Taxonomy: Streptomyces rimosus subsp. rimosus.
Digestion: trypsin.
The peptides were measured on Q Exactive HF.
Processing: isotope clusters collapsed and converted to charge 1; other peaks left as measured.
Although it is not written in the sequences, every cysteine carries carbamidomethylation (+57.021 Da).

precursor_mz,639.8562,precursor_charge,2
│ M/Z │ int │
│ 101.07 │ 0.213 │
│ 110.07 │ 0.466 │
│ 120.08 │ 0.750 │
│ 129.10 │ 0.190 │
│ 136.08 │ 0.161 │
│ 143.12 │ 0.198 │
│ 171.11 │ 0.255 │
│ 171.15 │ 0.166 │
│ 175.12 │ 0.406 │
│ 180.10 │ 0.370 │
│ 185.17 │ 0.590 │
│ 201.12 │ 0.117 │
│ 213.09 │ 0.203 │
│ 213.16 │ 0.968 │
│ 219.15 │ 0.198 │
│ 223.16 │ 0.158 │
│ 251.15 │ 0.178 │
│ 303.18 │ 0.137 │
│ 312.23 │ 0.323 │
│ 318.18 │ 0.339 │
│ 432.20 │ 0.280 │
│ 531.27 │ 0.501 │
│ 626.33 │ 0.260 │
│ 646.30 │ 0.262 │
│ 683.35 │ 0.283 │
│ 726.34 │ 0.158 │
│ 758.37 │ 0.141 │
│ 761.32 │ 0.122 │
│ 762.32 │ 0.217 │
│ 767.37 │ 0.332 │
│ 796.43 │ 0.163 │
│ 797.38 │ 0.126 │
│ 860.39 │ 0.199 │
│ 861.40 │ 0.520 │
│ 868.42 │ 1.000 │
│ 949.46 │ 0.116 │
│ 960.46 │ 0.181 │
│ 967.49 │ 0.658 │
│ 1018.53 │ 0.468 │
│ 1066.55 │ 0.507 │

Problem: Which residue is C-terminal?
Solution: Arginine [R].

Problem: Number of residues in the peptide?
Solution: Length: 11 residues.

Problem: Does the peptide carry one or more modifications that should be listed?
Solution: Negative.

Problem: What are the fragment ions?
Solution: 101.07 [Q immonium]; 120.08 [F immonium]; 175.12 [y1]; 185.17 [a2]; 201.12 [internal VT]; 213.16 [b2]; 303.18 [y2]; 312.23 [b3]; 767.37 [y6]; 868.42 [y7]; 967.49 [y8]; 1066.55 [y9]

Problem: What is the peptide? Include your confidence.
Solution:
- VLVVTSFTEQR 99%